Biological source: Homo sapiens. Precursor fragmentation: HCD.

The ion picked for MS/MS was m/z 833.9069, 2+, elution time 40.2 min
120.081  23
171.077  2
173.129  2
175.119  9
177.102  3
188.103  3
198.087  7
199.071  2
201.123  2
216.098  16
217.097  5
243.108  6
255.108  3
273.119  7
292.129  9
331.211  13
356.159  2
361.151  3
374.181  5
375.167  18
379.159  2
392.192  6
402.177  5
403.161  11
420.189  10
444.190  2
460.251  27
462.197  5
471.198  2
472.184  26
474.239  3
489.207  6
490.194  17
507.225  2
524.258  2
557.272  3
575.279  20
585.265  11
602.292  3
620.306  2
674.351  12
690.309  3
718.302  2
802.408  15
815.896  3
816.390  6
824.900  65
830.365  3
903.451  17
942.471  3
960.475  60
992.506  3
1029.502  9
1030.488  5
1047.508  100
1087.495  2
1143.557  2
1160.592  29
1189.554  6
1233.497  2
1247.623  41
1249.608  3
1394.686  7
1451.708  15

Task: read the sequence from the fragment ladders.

A neutral mass of 1665.799 Da follows from the precursor at m/z 833.9069 with charge 2+.

y ladder from the C-terminus, baseline water + proton = 19.018:
y1 175.119: +156.101 = R
y? 331.211: +156.092 = maybe R, or G + V; order not shown
y? 460.251: +129.040 = E
y? 575.279: +115.028 = D
y? 674.351: +99.072 = V
y? 802.408: +128.057 = Q
y? 903.451: +101.043 = T
y? 960.475: +57.024 = G
y? 1047.508: +87.033 = S
y? 1160.592: +113.084 = L/I
y? 1247.623: +87.031 = S
y? 1394.686: +147.063 = F
y? 1451.708: +57.022 = G
Difference between MH+ and the last y ion: 215.10 = maybe N + T, or Q + S; order not shown

b series from the N-terminal end, starting value H+ (1.007):
b2 216.098: +215.091 = maybe N + T, or Q + S; order not shown
b3 273.119: +57.021 = G
b4 420.189: +147.070 = F
b5 507.225: +87.036 = S
b6 620.306: +113.081 = L/I

Reading, N- to C-terminus: (215.091 Da)GFSLSGTQVDE(156.092 Da)R (unresolved stretches are given as masses). L is written for L/I.

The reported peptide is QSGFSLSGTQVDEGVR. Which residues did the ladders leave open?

QS accounts for the 215.091 gap (calc. 215.091).
GV accounts for the 156.092 gap (calc. 156.090).
The peptide's calculated mass is 1665.796 Da.

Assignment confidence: 99%
Fragment ions:
y10+ 1047.51
precursor-H2O++ 824.90
y9+ 960.48
y12+ 1247.62
y11+ 1160.59
y4+ 460.25
imm(F) 120.08
y5+ 575.28
b5-NH3+ 490.19
y8+ 903.45
b2+ 216.10
y7+ 802.41
y14+ 1451.71
y3+ 331.21
y6+ 674.35
b4-NH3+ 403.16
b4+ 420.19
y10-H2O+ 1029.50
internal SGF 292.13
y1+ 175.12
b2-H2O+ 198.09
b3+ 273.12
y13+ 1394.69
a4+ 392.19
b5-H2O+ 489.21
b12-H2O+ 1189.55
b4-H2O+ 402.18
y10-NH3+ 1030.49
y9-H2O+ 942.47
b6-H2O+ 602.29
y5-H2O+ 557.27
b3-H2O+ 255.11
a2+ 188.10
b7-NH3+ 690.31
internal SL-CO 173.13
internal SL 201.12
y11-NH3+ 1143.56
b6+ 620.31
y10++ 524.26
b5+ 507.23
internal SGFS 379.16
b2-NH3+ 199.07